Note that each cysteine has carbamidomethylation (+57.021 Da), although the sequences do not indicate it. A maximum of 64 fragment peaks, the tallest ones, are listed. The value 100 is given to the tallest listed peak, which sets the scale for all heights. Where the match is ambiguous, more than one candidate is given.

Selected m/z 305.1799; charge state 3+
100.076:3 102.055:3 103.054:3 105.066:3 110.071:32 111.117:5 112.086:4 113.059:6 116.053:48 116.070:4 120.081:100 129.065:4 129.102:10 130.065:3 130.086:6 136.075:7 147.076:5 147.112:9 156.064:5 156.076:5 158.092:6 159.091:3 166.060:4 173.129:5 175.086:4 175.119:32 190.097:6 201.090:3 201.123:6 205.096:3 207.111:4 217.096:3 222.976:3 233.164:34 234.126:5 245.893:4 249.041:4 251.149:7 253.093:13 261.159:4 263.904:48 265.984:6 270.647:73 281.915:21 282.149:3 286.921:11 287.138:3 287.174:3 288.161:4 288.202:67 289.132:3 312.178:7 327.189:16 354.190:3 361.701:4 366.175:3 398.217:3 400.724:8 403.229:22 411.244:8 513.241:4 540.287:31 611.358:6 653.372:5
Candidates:
1) LFLHDIR (prob. 50%)
2) LFLHDLR (prob. 50%)
The sequence fits with Ile and with Leu.
Measured neutral mass: 912.518 Da
Ions assigned, taking the likeliest candidate: 175.12 [y1], 288.20 [y2], 403.23 [y3], 540.29 [y4], 270.65 [y4²⁺], 653.37 [y5], 327.19 [y5²⁺], 400.72 [y6²⁺], 261.16 [b2], 158.09 [y1-NH3], 233.16 [a2], 251.15 [LH internal], 253.09 [HD internal], 366.18 [LHD internal], 398.22 [FLH internal], 513.24 [FLHD internal], 110.07 [imm. H], 112.09 [imm. R-NH3], 120.08 [imm. F]

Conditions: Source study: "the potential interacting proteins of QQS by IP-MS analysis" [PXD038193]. The sample originates from Arabidopsis thaliana. Conditions of this sample: material: anthers; time: flower stage 12-15; genotype: wild type; extract: anti-FLAG immunoprecipitation. The protein sample was treated with trypsin for digestion. Fragmentation by HCD; spectra measured on LTQ.